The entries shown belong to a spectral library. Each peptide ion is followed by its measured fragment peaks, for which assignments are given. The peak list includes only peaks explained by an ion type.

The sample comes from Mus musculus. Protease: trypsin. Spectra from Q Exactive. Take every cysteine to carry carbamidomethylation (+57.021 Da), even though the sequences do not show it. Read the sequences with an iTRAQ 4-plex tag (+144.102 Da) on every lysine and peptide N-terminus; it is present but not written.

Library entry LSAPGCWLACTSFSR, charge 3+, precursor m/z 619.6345
120.081 23 imm(F)
133.043 12 imm(C(cam))
145.108 16 intact tag
158.092 6 y1-NH3
159.092 100 imm(W)
175.119 22 y1
245.124 7 y2-NH3
258.193 8 b1
315.112 10 PGC internal
345.225 7 b2
388.268 7 a3
398.252 11 b3-H2O
416.262 69 b3
496.251 15 y4
570.337 22 b5
597.299 24 y5
702.373 18 a6
730.368 47 b6
757.330 43 y6
810.356 6 y7-H2O
828.367 84 y7
888.455 8 a7
916.448 11 b7
941.451 26 y8
1127.530 6 y9
Chance of being right: 99%

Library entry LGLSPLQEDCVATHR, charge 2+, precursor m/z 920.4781
110.071 14 imm(H)
112.087 8 imm(R-NH3)
145.108 32 intact tag
158.092 14 y1-NH3
173.092 8 AT internal
175.119 100 y1
183.149 11 PL-CO internal
211.144 6 PL internal
230.197 14 a1
239.114 9 TH internal
258.193 17 b1
295.151 11 y2-NH3
312.178 10 y2
315.215 25 b2
339.201 14 PLQ internal
396.199 8 y3-NH3
400.303 70 a3
413.226 10 y3
428.299 37 b3
468.245 8 PLQE internal
484.262 8 y4
487.337 14 a4
497.320 33 b4-H2O
515.330 28 b4
583.273 10 PLQED internal
726.337 6 y6-NH3
743.361 56 y6
858.394 17 y7
987.431 12 y8
1115.485 20 y9
1228.578 12 y10
1308.603 8 y11-NH3
1325.619 31 y11
1412.652 15 y12
1582.765 9 y14
Chance of being right: 99%

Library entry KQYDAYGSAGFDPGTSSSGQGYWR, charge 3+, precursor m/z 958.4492
120.081 29 imm(F)
136.076 33 imm(Y)
145.108 11 intact tag
155.082 15 PG internal
158.092 6 y1-NH3
159.076 5 SA internal
159.091 9 imm(W)
175.119 24 y1
177.102 9 GF-CO internal
186.087 5 GQ internal
198.087 5 GSA-H2O internal
205.097 5 GF internal
216.097 4 GSA internal
238.117 5 PGT-H2O internal
256.129 10 PGT internal
263.102 6 FD internal
344.172 12 y2-NH3
354.718 7 b3 2+
361.197 9 y2
412.231 100 b4 2+
417.307 8 b1
447.750 41 b5 2+
529.283 11 b6 2+
545.364 12 b2
557.792 23 b7 2+
581.284 10 y4
592.303 25 b8-H2O 2+
601.308 11 b8 2+
680.432 7 a3
708.430 13 b3
766.363 15 y6
823.455 67 b4
853.394 16 y7
894.493 31 b5
940.425 19 y8
1027.455 26 y9
1029.564 11 a6
1057.556 11 b6
1114.576 8 b7
1128.499 10 y10
1167.517 5 y11-H2O
1183.593 5 b8-H2O
1185.524 23 y11
1264.566 8 y12-H2O
1265.559 9 y12-NH3
1282.580 62 y12
Chance of being right: 99%

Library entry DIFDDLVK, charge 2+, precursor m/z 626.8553
120.081 14 imm(F)
145.108 16 intact tag
201.123 5 DL-CO internal
229.118 5 DL internal
260.136 86 b1
291.215 100 y1
344.145 5 DDL internal
345.225 15 a2
373.220 33 b2
378.129 12 FDD internal
390.284 38 y2
491.214 7 IFDD internal
492.295 8 a3
503.368 42 y3
520.289 12 b3
617.852 4 prec-H2O 2+
618.395 31 y4
635.315 26 b4
733.421 23 y5
750.344 57 b5
835.430 4 a6
863.427 17 b6
880.490 31 y6
962.503 3 b7
993.575 16 y7
Chance of being right: 99%